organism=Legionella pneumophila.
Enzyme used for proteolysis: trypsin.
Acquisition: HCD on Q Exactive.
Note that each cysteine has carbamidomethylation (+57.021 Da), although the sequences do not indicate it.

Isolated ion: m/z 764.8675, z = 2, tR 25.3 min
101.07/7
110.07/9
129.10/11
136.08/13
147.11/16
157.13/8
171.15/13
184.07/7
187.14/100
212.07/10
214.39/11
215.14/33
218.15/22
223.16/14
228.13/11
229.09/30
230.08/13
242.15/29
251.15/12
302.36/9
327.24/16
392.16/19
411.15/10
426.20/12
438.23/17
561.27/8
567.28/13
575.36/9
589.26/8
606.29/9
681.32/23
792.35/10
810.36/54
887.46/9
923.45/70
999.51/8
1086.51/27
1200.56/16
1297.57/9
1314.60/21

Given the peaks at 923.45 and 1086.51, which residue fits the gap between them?
The spacing comes out at 163.06. That corresponds to tyrosine (Y), residue mass 163.06.

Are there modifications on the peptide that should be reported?
The answer is no.

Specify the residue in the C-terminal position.
Lysine, i.e. K.

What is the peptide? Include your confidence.
TLNNYIENEGYAK
Assignment confidence: high
Other candidates: -

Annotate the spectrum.
y1-H2O = 129.10, Imm-Y = 136.08, y1 = 147.11, a2 = 187.14, b2 = 215.14, y2 = 218.15, LN internal = 228.13, NN internal = 229.09, NNY internal = 392.16, b4-NH3 = 426.20, y4 = 438.23, y5 = 567.28, b5-NH3 = 589.26, b5 = 606.29, y6 = 681.32, y7-H2O = 792.35, y7 = 810.36, y8 = 923.45, y9 = 1086.51, y10 = 1200.56, y11-NH3 = 1297.57, y11 = 1314.60

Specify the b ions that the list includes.
b2 and b5.

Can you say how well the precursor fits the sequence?
Computed m/z 764.8675, giving -0.1 ppm error.

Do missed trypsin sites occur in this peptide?
Zero missed sites.

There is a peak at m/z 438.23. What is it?
m/z 438.23 corresponds to y4, i.e. the last 4 residues (GYAK), charge 1+.